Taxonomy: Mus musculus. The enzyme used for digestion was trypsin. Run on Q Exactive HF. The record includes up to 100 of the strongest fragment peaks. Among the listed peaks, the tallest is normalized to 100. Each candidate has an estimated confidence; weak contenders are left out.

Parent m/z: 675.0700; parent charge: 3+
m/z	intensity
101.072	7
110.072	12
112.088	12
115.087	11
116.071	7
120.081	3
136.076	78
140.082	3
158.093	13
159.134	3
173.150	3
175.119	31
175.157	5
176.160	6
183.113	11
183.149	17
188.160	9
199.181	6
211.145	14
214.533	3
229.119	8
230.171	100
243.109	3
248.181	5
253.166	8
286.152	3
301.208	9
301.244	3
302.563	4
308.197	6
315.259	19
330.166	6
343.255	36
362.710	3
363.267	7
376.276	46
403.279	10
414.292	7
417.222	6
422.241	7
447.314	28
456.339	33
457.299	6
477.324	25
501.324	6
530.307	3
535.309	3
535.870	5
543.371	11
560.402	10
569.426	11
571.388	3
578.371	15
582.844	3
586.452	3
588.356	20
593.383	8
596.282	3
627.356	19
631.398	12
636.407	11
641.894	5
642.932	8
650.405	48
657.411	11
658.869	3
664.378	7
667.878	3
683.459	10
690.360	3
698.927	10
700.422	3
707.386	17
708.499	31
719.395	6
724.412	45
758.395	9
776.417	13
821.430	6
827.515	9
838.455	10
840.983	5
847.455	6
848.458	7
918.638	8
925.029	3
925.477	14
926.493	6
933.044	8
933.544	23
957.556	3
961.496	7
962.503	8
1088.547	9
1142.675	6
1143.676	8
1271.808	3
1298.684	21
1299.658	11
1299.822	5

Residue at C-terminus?
R = arginine.

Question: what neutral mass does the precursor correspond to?
2022.188 Da, which is the difference m/z − 1.00728 multiplied by 3.

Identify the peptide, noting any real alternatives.
(tmt)-ILIRPLYSNPPLNGAR [0.90]

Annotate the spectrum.
immonium R-NH3 112.088 | immonium Y 136.076 | y1-NH3 158.093 | y1 175.119 | int(PL-CO) 183.149 | int(PL) 211.145 | cleaved tag 230.171 | int(NGA) 243.109 | y3-NH3 286.152 | int(PPL) 308.197 | a1 315.259 | b1 343.255 | y7++ 362.710 | b4++ 363.267 | b5-NH3++ 403.279 | y4 417.222 | int(NPPL) 422.241 | b2 456.339 | y5 530.307 | b3 569.426 | b8++ 593.383 | y6 627.356 | b9-NH3++ 641.894 | b9++ 650.405 | b10++ 698.927 | y7-NH3 707.386 | b4-NH3 708.499 | y7 724.412 | y8-NH3 821.430 | y8 838.455 | y15++ 840.983 | b6-NH3 918.638 | y10 1088.547 | y12 1298.684
Likely co-fragmented peptide: (tmt)-ALSSMGANYSSYLAK(tmt) [z=3] - y1 376.276 | b2 414.292 | y2 447.314 | b3 501.324 | y3 560.402 | b4 588.356 | b5 719.395 | b6 776.417 | b7 847.455 | b8 961.496